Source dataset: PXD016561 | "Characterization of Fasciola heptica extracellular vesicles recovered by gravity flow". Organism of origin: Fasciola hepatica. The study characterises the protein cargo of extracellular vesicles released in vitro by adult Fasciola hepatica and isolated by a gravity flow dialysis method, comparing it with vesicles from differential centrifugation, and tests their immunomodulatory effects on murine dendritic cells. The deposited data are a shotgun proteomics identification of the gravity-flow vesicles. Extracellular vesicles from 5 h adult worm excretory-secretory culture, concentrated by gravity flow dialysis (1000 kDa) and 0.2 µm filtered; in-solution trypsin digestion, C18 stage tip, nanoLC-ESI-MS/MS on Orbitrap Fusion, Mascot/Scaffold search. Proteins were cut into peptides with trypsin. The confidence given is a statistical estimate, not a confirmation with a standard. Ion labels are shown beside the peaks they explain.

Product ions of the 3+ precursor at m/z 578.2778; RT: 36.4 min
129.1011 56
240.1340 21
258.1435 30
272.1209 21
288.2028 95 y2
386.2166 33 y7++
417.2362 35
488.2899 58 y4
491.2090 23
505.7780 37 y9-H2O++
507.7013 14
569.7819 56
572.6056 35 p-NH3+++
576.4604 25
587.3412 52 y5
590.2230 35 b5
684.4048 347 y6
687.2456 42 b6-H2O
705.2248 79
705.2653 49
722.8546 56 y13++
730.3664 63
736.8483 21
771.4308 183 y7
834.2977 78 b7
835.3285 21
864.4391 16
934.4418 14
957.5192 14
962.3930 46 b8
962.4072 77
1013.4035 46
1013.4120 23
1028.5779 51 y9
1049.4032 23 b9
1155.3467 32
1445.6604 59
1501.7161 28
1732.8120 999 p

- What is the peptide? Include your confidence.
  C(+57.02)KDADDEKSPVAELR
Confidence in the match: 99%

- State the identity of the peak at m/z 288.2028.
  m/z 288.2028 corresponds to y2, i.e. the last 2 residues (LR), charge 1+.

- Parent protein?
  Tyrosine 3-monooxygenase/tryptophan 5-monooxygenase activation protein theta polypeptide a (D915_010743, A0A4E0R742), residues 79 to 93; number of other genes with the same peptide: 1.

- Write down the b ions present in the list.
  b5, b7, b8 and b9.